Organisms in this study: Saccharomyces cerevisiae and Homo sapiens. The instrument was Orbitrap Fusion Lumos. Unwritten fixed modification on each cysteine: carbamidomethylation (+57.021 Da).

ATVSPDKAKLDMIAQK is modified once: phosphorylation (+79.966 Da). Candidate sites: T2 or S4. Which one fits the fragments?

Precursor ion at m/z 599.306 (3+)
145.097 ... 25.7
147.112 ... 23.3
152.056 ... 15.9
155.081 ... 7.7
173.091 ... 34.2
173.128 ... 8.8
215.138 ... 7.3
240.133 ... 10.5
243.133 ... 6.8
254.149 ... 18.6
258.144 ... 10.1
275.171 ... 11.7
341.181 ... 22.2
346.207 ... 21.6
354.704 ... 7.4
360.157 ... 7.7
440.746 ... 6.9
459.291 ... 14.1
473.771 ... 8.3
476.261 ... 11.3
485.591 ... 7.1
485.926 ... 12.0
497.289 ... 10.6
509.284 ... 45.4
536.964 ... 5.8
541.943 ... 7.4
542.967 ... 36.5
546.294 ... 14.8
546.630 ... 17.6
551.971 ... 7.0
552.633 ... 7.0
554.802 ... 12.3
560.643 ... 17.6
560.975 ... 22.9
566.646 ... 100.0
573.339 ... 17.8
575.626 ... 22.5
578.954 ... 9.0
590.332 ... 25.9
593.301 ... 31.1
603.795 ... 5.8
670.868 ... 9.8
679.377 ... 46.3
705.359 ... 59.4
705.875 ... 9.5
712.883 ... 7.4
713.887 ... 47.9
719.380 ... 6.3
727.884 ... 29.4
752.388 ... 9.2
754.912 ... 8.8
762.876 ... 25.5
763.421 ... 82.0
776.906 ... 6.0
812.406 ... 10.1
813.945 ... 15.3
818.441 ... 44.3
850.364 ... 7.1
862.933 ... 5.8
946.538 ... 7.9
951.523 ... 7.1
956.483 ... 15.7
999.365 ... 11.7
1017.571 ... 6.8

Result: site S4, ATVS[Phospho]PDKAKLDMIAQK. Looking at b2 at 173.091, y13 2+ at 762.876 and y14 2+ at 812.406, the match is with S4, not with T2.

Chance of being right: 99%
Annotated peaks: 566.646 (prec-H3PO4 3+) | 763.421 (y14-H3PO4 2+) | 705.359 (y6) | 713.887 (y13-H3PO4 2+) | 679.377 (y12 2+) | 509.284 (y9 2+) | 818.441 (y7) | 173.091 (b2) | 593.301 (prec-H2O 3+) | 590.332 (y5) | 145.097 (a2) | 762.876 (y13 2+) | 147.112 (y1) | 575.626 (y15 3+) | 341.181 (b4-H3PO4) | 346.207 (y3) | 254.149 (b3-H2O) | 573.339 (y10 2+) | 813.945 (y15-H3PO4 2+) | 459.291 (y4) | 554.802 (b11-H3PO4 2+) | 275.171 (y2) | 497.289 (b10-H3PO4 2+) | 258.144 (y2-NH3) | 812.406 (y14 2+) | 670.868 (y12-NH3 2+) | 752.388 (b8-H3PO4) | 473.771 (y8 2+) | 946.538 (y8) | 155.081 (b2-H2O) | 360.157 (internal LDM) | 541.943 (y14 3+) | 850.364 (b8) | 440.746 (b9-H3PO4 2+) | 1017.571 (y9) | 603.795 (b11 2+) | 862.933 (y15 2+)